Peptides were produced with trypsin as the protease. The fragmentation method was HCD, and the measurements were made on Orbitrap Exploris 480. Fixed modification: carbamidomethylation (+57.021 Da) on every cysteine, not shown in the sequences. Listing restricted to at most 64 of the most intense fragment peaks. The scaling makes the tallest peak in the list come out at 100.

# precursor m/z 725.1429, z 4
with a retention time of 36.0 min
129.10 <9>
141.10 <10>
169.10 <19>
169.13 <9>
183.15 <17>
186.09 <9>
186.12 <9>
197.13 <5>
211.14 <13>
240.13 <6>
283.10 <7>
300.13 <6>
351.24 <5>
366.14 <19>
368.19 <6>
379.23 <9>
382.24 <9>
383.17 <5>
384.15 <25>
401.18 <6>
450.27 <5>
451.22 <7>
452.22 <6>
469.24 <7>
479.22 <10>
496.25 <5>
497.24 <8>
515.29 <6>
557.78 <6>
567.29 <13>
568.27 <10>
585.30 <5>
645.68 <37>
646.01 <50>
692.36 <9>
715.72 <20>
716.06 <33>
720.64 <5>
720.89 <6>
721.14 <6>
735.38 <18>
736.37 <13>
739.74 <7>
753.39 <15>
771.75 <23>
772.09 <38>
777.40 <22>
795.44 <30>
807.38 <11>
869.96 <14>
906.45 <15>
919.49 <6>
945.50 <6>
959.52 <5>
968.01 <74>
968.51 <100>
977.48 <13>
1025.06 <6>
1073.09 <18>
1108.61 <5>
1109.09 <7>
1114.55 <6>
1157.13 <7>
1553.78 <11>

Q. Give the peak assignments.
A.
ion	m/z
y1-H2O	129.10
int(AP-CO)	141.10
int(AP)	169.10
int(PV-CO)	169.13
int(PL-CO)	183.15
b2	186.09
int(GK)	186.12
int(PV)	197.13
int(PL)	211.14
int(APA)	240.13
b3-NH3	283.10
b3	300.13
int(PAPL)	379.23
int(PVGK)	382.24
b4-H2O	383.17
b4-NH3	384.15
b4	401.18
b5-H2O	496.25
b5-NH3	497.24
y11²⁺	557.78
b6-H2O	567.29
b6-NH3	568.27
b6	585.30
y19³⁺	645.68
y19³⁺ M+1	646.01
y7	692.36
y21³⁺	715.72
y21³⁺ M+1	716.06
precursor-H2O⁴⁺	720.64
precursor-NH3⁴⁺	720.89
precursor-NH3⁴⁺ M+1	721.14
b8-H2O	735.38
b8-NH3	736.37
b8	753.39
y23³⁺	771.75
y23³⁺ M+1	772.09
y15²⁺	777.40
y24³⁺	795.44
y8	807.38
y17²⁺	869.96
y9	906.45
y18²⁺	919.49
b10-H2O	945.50
y19²⁺	968.01
y19²⁺ M+1	968.51
y10	977.48
y21²⁺	1073.09
y22²⁺	1108.61
y11	1114.55
y23²⁺	1157.13
y15	1553.78

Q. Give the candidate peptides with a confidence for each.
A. QGNTIAPAPLPVGKPLTQHAVDTSAQSAK
Confidence: 0.99

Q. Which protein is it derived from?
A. RRM domain-containing protein (hrpc-1, Q9TZI2), residues 169 to 197.

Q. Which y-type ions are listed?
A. y7, y8, y9, y10, y11, y15, y17, y18, y19, y21, y22, y23 and y24.